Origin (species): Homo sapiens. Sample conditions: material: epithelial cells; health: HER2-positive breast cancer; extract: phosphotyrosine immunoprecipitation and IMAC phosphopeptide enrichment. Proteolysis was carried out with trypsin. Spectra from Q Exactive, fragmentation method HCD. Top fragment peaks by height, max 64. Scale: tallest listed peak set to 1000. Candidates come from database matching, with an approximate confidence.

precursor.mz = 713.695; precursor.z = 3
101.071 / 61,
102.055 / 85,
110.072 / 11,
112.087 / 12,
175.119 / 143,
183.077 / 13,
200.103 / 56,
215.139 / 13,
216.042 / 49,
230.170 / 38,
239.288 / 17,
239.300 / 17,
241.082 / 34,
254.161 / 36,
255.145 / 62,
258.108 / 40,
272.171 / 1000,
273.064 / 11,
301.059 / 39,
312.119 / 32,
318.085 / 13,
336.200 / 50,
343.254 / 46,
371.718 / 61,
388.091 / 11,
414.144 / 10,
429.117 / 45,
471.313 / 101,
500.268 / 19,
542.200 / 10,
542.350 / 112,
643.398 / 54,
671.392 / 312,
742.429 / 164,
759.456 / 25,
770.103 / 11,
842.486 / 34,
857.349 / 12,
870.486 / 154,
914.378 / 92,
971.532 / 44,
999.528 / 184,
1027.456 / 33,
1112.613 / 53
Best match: (tmt)-LQAEAQELLGY(ph)QVDPR
Reliability: 99%
PTMs: a TMT 6/10/11-plex tag on the N-terminus and phosphorylation on Y11 | Formula: C88[13C]4H149N23[15N]O32P | Calculated mass: 2138.0612 Da | Protein match: Large ribosomal subunit protein mL64 (GADD45GIP1, Q8TAE8)
Peaks accounted for:
101.071 / 61 imm Q,
102.055 / 85 imm E,
110.072 / 11 n/a,
112.087 / 12 imm R-NH3,
175.119 / 143 y1,
183.077 / 13 n/a,
200.103 / 56 int QA,
215.139 / 13 n/a,
216.042 / 49 imm Y(ph),
230.170 / 38 whole tag,
239.288 / 17 n/a,
239.300 / 17 n/a,
241.082 / 34 n/a,
254.161 / 36 y2-H2O,
255.145 / 62 y2-NH3,
258.108 / 40 int QE,
272.171 / 1000 y2,
273.064 / 11 int GY(ph)-CO,
301.059 / 39 int GY(ph),
312.119 / 32 n/a,
318.085 / 13 n/a,
336.200 / 50 n/a,
343.254 / 46 b1,
371.718 / 61 n/a,
388.091 / 11 n/a,
414.144 / 10 int LGY(ph),
429.117 / 45 int GY(ph)Q,
471.313 / 101 b2,
500.268 / 19 n/a,
542.200 / 10 int LGY(ph)Q,
542.350 / 112 b3,
643.398 / 54 a4,
671.392 / 312 b4,
742.429 / 164 b5,
759.456 / 25 n/a,
770.103 / 11 n/a,
842.486 / 34 a6,
857.349 / 12 y6,
870.486 / 154 b6,
914.378 / 92 y7,
971.532 / 44 a7,
999.528 / 184 b7,
1027.456 / 33 y8,
1112.613 / 53 b8